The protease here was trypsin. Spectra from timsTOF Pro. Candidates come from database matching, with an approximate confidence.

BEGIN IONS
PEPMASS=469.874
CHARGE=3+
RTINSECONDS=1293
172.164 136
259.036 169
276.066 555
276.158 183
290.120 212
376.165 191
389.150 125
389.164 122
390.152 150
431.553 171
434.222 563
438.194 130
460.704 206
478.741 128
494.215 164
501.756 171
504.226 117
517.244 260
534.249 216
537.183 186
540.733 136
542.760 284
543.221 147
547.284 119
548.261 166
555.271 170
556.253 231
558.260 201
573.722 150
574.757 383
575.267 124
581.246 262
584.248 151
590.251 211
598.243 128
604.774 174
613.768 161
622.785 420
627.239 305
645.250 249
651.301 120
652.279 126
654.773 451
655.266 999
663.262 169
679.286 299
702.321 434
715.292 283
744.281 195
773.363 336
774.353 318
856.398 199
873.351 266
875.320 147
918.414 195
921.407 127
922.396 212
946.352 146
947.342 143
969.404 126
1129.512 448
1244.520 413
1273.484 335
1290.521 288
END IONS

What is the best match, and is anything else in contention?
1. VC(+57.02)DLM(+15.99)AHMASKE	almost certain

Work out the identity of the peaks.
276.158 [y2] | 389.150 [int. C(+57.02)DL] | 434.222 [y4] | 460.704 [y8^2] | 517.244 [y9^2] | 542.760 [y10-64^2] | 574.757 [y10^2] | 654.773 [y11^2] | 702.321 [y6] | 773.363 [y7] | 856.398 [y8-64] | 1290.521 [y11-18]

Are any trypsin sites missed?
1, C-terminal to K11.

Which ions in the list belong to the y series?
y2, y4, y6, y7, y8, y9, y10 and y11.

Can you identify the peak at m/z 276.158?
What appears at m/z 276.158 is y2, namely the last 2 residues (KE), charge 1+.